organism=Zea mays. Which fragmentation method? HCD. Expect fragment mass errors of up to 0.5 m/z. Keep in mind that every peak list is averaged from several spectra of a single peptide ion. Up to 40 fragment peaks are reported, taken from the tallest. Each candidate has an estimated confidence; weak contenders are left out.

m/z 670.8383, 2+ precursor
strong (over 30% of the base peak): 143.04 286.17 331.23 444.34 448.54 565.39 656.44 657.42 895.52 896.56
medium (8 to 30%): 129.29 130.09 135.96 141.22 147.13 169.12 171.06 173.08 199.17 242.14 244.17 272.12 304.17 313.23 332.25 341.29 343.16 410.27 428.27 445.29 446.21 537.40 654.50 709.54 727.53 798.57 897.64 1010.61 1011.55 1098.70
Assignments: y1 +K (147.13); y4 +LPS (444.34); y6 +PD (656.44); y7 +A (727.53); y8 +A (798.57); y9 +P (895.52); y9 2+ (448.54); y10 +D (1010.61); b2 +AA (143.04); b3 +T (244.17); b5 +SD (446.21); y7-H2O (709.54); b5-H2O (428.27); b4-H2O or y3-H2O (313.23); y3 or b4 (331.23); y4 isotope (445.29); y6 isotope (657.42)
Proposed sequence: AATSDPAAPDLPSK 0.99
Modified residues: none; Chemical formula: C57H93N15O22; Monoisotopic mass: 1339.6620 Da; Explained intensity: 55%; Bonds covered: 9 of 13; Order not fixed by the main ion series: P9-D10, L11-S13